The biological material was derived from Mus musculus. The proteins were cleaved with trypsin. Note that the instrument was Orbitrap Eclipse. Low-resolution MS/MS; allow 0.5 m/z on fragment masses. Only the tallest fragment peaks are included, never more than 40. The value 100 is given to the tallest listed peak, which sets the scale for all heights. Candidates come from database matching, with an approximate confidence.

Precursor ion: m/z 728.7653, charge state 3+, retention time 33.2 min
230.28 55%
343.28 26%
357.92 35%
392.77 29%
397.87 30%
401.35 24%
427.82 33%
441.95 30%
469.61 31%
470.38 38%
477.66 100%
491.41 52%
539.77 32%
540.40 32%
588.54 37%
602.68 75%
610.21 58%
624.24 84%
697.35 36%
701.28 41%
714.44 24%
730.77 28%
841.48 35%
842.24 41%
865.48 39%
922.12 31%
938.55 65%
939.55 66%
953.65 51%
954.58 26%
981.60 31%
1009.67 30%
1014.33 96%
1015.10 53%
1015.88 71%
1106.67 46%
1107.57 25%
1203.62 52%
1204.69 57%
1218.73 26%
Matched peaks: 392.77 is y7²⁺ | 841.48 is y8 | 938.55 is y9 | 469.61 is y9²⁺ | 1009.67 is y10 | 1106.67 is y11 | 1203.62 is y12 | 602.68 is y12²⁺ | 343.28 is b1 | 714.44 is b4 | 357.92 is b4²⁺ | 441.95 is b6²⁺ | 981.60 is b7 | 491.41 is b7²⁺ | 539.77 is b8²⁺ | 588.54 is b9²⁺ | 624.24 is b10²⁺ | 701.28 is b12²⁺ | 842.24 is b15²⁺ | 1218.73 is a10 | 1107.57 is y11 isotope
Peptide call: (tmt)-LQSRPAVPPAPGPGQLTLR (very high, 99%)
Molecular formula: C95[13C]4H167N28[15N]O26 | Theoretical neutral mass: 2183.2742 Da | Error: -0.0 ppm | Matched intensity: 48% | Cleavages seen: 10 of 18 | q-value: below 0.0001 | Source protein: Synaptic vesicle membrane protein VAT-1 homolog (Vat1, Q62465) | Residues: 77-95 | Order not shown by the fragments: Q2-R4, P5-A6, P13-Q15, L16-R19